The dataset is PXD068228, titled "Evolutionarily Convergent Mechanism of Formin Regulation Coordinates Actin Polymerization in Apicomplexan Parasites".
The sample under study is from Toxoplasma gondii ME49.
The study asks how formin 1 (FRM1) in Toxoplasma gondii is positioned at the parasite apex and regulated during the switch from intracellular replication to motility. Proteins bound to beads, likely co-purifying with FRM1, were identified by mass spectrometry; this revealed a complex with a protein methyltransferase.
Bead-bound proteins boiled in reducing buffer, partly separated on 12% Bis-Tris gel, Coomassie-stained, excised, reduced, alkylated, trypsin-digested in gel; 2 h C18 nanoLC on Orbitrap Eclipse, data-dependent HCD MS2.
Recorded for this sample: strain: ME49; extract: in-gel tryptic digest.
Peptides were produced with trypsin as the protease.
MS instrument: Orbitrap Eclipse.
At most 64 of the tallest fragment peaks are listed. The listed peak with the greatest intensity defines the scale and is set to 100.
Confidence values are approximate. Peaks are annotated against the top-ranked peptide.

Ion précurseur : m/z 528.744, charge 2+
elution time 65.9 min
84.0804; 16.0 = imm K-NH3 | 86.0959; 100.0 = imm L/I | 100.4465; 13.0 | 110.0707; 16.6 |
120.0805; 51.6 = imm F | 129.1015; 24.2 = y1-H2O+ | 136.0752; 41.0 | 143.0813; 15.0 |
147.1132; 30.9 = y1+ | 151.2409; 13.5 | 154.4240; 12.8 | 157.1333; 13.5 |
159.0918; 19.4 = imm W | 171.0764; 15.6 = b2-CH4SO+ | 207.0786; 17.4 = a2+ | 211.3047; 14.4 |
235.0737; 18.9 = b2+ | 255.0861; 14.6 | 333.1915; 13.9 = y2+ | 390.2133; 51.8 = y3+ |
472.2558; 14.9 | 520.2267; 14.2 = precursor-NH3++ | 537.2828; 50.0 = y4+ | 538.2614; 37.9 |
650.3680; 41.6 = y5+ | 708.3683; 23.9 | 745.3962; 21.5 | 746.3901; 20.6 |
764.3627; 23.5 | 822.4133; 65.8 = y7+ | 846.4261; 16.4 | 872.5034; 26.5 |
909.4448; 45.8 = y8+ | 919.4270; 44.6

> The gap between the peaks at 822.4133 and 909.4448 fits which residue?
Gap 87.0315: serine (S), residue mass 87.0320.

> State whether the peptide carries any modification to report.
Yes. Mods: oxidation on M1.

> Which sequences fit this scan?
{"M[Oxidation]SGDLFGWK": "99%"}

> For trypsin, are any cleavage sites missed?
No missed sites.

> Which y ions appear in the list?
y1, y2, y3, y4, y5, y7 and y8.

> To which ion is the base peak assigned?
The ion at m/z 86.0959 is imm L/I, corresponding to the immonium ion of leucine or isoleucine.

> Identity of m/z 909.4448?
m/z: 909.4448 | Ion: y8+ | Description: the last 8 residues (SGDLFGWK), charge 1+